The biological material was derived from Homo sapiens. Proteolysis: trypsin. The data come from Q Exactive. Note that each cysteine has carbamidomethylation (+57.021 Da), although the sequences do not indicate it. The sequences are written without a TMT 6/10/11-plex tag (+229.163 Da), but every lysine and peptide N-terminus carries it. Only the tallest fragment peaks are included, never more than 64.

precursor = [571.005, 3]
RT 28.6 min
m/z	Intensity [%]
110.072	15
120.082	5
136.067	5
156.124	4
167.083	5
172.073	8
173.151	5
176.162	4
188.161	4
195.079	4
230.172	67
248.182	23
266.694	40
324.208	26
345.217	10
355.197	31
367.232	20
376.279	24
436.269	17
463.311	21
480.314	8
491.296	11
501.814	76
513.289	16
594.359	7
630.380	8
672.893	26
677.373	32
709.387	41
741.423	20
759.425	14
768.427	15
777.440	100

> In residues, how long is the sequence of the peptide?
Length: 10 residues.

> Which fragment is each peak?
y6++ 501.814
intact tag 230.172
b4 709.387
y2++ 266.694
b4++ 355.197
y9++ 672.893
y3++ 324.208
y1 376.279
b1 367.232
y5-H2O++ 436.269
H immonium 110.072
y4-NH3 759.425
b2 480.314
y3-NH3 630.380
b3 594.359

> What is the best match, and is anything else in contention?
HLNDLLEDRK
Confidence: secure, 99%

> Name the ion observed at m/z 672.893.
The ion at m/z 672.893 is y9++, corresponding to the last 9 residues (LNDLLEDRK), charge 2+.

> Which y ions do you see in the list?
y1, y2, y3, y6 and y9.